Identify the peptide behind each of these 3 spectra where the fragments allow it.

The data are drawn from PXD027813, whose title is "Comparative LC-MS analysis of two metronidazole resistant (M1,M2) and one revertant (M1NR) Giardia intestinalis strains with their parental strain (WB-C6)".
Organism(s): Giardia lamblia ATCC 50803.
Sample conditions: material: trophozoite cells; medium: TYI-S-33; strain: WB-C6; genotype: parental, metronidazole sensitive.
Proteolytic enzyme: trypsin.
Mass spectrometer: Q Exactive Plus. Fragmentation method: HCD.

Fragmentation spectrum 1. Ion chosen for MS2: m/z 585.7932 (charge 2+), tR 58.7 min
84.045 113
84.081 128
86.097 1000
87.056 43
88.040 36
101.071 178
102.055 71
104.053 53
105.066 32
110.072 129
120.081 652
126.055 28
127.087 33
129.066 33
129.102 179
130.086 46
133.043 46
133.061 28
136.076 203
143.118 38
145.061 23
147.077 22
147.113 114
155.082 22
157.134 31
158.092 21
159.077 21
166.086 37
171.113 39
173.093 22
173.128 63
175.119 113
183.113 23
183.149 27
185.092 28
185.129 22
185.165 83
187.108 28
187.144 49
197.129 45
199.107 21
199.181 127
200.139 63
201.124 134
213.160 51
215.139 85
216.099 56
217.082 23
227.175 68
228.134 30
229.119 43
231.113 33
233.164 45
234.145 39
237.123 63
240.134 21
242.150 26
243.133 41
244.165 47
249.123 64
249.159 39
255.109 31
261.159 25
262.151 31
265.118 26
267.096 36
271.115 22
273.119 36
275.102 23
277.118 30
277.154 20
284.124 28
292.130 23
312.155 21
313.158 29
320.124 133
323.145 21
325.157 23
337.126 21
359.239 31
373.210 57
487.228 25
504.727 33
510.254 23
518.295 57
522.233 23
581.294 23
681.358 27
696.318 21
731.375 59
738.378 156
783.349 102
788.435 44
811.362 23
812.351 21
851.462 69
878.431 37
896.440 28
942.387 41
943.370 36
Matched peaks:
mz,ion
84.081,immonium K-NH3
86.097,immonium L/I
88.040,a_1
101.071,internal-GA-CO
120.081,immonium F
129.066,internal-GA
129.102,y_1-H2O
130.086,y_1-NH3
136.076,immonium Y
143.118,internal-IG-CO
145.061,a_2
147.113,y_1
171.113,internal-IG
187.108,internal-VS
228.134,internal-AGV
233.164,internal-FI-CO
234.145,y_2
261.159,internal-FI
292.130,a_3
320.124,b_3
373.210,y_4-NH3
518.295,y_6
681.358,y_7
738.378,y_8
851.462,y_9
Candidate: DGFIGYGAGVSK
Probability: 0.99
Runners-up: none in contention
Backbone bonds with an ion: 6 of 11; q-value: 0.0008; Taxon: Giardia intestinalis

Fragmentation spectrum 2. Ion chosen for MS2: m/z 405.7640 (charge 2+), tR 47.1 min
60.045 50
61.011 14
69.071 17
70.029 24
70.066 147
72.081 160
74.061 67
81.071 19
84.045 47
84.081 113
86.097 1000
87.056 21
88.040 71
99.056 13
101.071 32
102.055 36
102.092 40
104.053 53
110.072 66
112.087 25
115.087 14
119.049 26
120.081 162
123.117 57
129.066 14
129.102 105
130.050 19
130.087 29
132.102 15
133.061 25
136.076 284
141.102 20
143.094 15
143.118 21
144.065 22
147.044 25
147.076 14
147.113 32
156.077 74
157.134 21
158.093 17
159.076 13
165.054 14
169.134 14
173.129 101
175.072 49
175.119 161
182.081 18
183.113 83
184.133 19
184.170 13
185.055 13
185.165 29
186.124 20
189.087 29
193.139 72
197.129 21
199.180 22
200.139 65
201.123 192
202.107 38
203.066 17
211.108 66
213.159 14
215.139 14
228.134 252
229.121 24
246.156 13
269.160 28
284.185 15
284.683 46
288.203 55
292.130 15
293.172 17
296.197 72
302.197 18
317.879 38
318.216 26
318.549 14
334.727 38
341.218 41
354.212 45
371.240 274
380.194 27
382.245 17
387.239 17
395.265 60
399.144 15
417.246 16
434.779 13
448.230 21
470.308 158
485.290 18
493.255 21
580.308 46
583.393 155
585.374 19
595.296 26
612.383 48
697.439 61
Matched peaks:
mz,ion
70.066,immonium P
72.081,immonium V
86.097,immonium L/I
87.056,immonium N
112.087,immonium R-NH3
158.093,y_1-NH3
169.134,internal-VP-CO
175.119,y_1
185.165,internal-IV-CO
197.129,internal-VP
200.139,a_2
211.108,b_2-NH3
213.159,internal-IV
228.134,b_2
296.197,internal-VPV
341.218,b_3
354.212,y_3-NH3
371.240,y_3
470.308,y_4
583.393,y_5
697.439,y_6
Candidate: LNIVPVR
Probability: 0.65
Runners-up: LNLVPVR (0.30)

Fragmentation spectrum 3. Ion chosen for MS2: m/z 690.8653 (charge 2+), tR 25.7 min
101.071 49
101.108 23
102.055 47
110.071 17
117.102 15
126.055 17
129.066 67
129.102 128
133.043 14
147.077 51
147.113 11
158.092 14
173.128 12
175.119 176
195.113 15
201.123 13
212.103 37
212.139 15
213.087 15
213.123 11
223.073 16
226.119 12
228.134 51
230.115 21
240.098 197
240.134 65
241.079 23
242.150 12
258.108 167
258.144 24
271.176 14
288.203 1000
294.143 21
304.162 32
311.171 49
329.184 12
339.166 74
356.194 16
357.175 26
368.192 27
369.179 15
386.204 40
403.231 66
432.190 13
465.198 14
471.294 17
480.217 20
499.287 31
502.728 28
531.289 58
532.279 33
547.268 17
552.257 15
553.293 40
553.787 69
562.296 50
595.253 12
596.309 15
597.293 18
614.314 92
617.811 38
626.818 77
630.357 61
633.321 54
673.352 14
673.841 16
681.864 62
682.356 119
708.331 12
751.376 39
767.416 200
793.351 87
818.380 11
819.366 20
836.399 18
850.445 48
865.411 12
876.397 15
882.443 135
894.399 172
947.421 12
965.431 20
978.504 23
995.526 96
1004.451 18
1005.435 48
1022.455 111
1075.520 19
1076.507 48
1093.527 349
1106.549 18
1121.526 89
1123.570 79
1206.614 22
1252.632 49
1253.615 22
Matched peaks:
mz,ion
101.071,immonium Q
101.108,a_1
102.055,immonium E
110.071,immonium H
158.092,y_1-NH3
175.119,y_1
228.134,internal-VQ
230.115,internal-EQ-CO
240.098,internal-EQ-H2O
240.134,b_2-H2O
242.150,internal-QL
258.108,internal-EQ
258.144,b_2
271.176,y_2-NH3
288.203,y_2
357.175,internal-QLD
368.192,b_3-H2O
369.179,b_3-NH3
386.204,b_3
403.231,y_3
471.294,a_4
480.217,internal-DHVQ
499.287,b_4
531.289,y_4
547.268,b_9(2+)
553.293,y_9-H2O(2+)
553.787,y_9-NH3(2+)
562.296,y_9(2+)
596.309,b_5-H2O
597.293,b_5-NH3
614.314,b_5
617.811,y_10-H2O(2+)
626.818,y_10(2+)
630.357,y_5
681.864,p-H2O(2+)
682.356,p-NH3(2+)
751.376,b_6
767.416,y_6
850.445,b_7
865.411,y_7-NH3
882.443,y_7
978.504,b_8
995.526,y_8
1075.520,b_9-H2O
1076.507,b_9-NH3
1093.527,b_9
1106.549,y_9-NH3
1206.614,b_10
1252.632,y_10
Candidate: KEQLDHVQDIR
Probability: 0.99
Runners-up: none in contention
Backbone bonds with an ion: 10 of 10; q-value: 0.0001; Taxon: Giardia intestinalis